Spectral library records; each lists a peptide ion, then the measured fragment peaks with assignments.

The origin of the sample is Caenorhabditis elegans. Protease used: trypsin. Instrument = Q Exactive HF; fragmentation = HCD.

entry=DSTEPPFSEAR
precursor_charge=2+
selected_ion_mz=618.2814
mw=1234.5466
        mz  intensity assignment
--------------------------------
   803.405        100         y7
   402.206         90       y7^2
   286.103         31      b3-18
   268.093         27
    86.097         26
   706.352         25         y6
   353.679         15       y6^2
   159.092         12
   213.087         11 int. TE-18
   110.072         10
   129.102         10
   231.098         10    int. TE
    88.040          9         a1
   120.081          9      Imm-F
   246.156          9         y2
   415.146          8      b4-18
   132.077          8
   397.136          8
   136.076          7
   102.055          7      Imm-E
    87.056          6
   809.049          6
   203.066          6         b2
   932.448          6         y8
   508.245          6    y9-18^2
   175.071          6         a2
   101.071          6
   298.140          5
   808.715          5
    89.268          5
   189.087          5    int. ST
   217.082          5    int. SE
   304.114          5         b3
   157.061          5
  1032.429          5
   203.103          5 int. TE-28
   240.098          5
   258.108          5
   609.300          5         y5
   243.109          4
   175.119          4         y1
   226.082          4
   229.155          4
   786.379          4      y7-17
   201.123          4
   185.092          4
   769.854          4
   199.071          4 int. SE-18
   462.231          4         y4
   809.383          4
   130.050          4
   116.071          3
   219.149          3
   185.056          3      b2-18
   261.156          3
   503.233          3
   467.255          3
   229.118          3
   240.134          3
   172.072          3
   203.139          3
   147.076          3
   130.065          3
   171.076          3 int. ST-18
Chance of being right: 0.99

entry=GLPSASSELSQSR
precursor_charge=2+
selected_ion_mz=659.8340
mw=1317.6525
        mz  intensity assignment
--------------------------------
   574.781        100      y11^2
   893.433         34         y8
  1051.502         33        y10
   383.192         33
   147.076         32
   964.470         31         y9
   102.055         25      Imm-E
   185.092         22    int. PS
   143.118         22         a2
   806.401         20         y7
  1148.556         17        y11
   875.412         17
   175.119         16         y1
   477.242         15         y4
   260.160         14
   565.776         14   y11-18^2
   631.342         14
   238.118         13 int. PSA-18
   401.203         12
   157.097         12 int. PS-28
   217.082         12    int. SE
   590.326         12         y5
   201.087         12
   228.134         11
   201.123         10    int. LS
   719.369         10         y6
   365.182         10
   516.314         10
   256.129          9   int. PSA
   496.277          9
   136.076          9
   343.161          9  int. PSAS
   129.102          9
   760.384          8
  1004.454          8
   243.134          8    int. EL
   171.113          8         b2
   601.258          8
   167.082          7 int. PS-18
   241.082          7
   327.202          7
   314.171          7
   271.140          7
   110.072          7
   274.187          7
  1133.496          7
   215.139          6 int. EL-28
   347.192          6
   714.342          6
   387.271          6
   245.077          6
   173.128          6 int. LS-28
   800.357          5
   398.240          5
   213.160          5
   130.050          5
   242.150          5
   120.081          5
   325.151          5
   390.209          5         y3
   101.071          5      Imm-Q
   259.092          5
   473.224          5
   268.165          5         b3
Chance of being right: 0.99